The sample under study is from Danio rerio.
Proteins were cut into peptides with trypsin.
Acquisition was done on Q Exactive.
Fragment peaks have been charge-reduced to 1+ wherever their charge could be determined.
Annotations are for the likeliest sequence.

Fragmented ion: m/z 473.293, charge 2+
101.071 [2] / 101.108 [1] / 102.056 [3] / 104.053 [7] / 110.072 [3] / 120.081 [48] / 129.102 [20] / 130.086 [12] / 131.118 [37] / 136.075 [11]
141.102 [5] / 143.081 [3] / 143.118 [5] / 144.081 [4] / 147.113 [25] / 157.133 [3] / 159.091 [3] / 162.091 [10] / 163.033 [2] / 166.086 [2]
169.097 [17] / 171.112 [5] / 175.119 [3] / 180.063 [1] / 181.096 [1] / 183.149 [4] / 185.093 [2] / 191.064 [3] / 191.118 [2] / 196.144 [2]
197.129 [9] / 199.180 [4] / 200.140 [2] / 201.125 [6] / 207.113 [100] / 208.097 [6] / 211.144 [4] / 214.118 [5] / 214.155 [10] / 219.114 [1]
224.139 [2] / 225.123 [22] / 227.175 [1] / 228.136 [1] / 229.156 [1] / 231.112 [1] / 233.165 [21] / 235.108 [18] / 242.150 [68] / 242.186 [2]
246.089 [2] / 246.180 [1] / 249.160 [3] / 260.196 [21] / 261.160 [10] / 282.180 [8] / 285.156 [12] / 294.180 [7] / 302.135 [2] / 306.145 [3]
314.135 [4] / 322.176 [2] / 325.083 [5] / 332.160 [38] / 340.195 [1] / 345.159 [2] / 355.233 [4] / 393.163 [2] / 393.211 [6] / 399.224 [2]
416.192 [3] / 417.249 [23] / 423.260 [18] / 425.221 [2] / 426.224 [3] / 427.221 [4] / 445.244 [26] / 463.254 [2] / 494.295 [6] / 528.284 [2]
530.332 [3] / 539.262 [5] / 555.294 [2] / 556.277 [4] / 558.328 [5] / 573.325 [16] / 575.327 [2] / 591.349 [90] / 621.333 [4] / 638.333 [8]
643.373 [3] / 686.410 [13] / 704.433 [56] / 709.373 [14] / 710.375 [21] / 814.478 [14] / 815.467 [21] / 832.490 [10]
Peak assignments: 147.11 (y1 +K), 260.20 (y2 +L), 423.26 (y3 +Y), 494.30 (y4 +A), 591.35 (y5 +P), 704.43 (y6 +L), 832.49 (y7 +Q), 242.15 (b2 +IQ), 355.23 (b3 +L), 129.10 (y1-H2O), 130.09 (y1-NH3), 242.19 (y2-H2O), 815.47 (y7-NH3), 224.14 (b2-H2O), 225.12 (b2-NH3), 214.16 (a2), 282.18 (int. LPA), 332.16 (int. PAY), 445.24 (int. LPAY), 101.07 (immonium Q), 101.11 (immonium K), 136.08 (immonium Y)
Rank 1: IQLPAYLK (99%)
PTMs: none | Theoretical neutral mass: 944.5695 Da | Matched intensity: 45% | Bond coverage: 7 of 7 | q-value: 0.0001 | Source protein: CDGSH iron-sulfur domain-containing protein 2 (cisd2, Q7T326) | Position in protein: 12-19 | Protein's organism: Danio rerio | Neutral mass: 944.571 Da | Stretches of unproven order: none